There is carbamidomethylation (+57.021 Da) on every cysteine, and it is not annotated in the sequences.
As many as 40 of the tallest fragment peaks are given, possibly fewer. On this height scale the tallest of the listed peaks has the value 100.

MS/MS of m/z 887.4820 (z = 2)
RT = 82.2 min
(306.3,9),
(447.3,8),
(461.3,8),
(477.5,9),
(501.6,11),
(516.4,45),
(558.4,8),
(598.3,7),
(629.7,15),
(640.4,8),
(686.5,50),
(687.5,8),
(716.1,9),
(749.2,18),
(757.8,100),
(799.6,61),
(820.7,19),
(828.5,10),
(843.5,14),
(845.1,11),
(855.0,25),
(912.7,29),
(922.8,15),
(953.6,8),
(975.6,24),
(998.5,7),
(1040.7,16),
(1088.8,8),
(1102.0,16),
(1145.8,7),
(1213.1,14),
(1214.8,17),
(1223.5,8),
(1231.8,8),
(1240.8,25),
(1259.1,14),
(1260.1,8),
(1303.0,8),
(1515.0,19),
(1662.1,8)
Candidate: FLPDSSSQILGLPLMR
Confidence: firm
Theoretical neutral mass: 1772.9495 Da
Backbone bonds with an ion: 9 of 15
Precursor neutral mass: 1772.949 Da
Residues the ladder does not order: F1-L2, P3-S5, P13-L14, M15-R16
Marked peaks: 306.3 -> y2, 516.4 -> y4, 686.5 -> y6, 799.6 -> y7, 912.7 -> y8, 1040.7 -> y9, 1214.8 -> y11, 757.8 -> y14(2+), 975.6 -> b9, 1088.8 -> b10, 1145.8 -> b11, 1240.8 -> b12-18, 687.5 -> y6 iso1

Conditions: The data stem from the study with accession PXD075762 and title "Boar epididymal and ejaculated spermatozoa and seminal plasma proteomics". The analysed material came from Sus scrofa domesticus. Conditions of this sample: strain: Pietrain; material: epididymal spermatozoa; health: mature fertile; fraction: gel band 16; extract: SDS extraction, SDS-PAGE in-gel tryptic digest. Protease: trypsin. Instrument: LTQ Orbitrap Velos; fragmentation: CID. Fragments were measured at unit resolution, so match them within 0.5 m/z.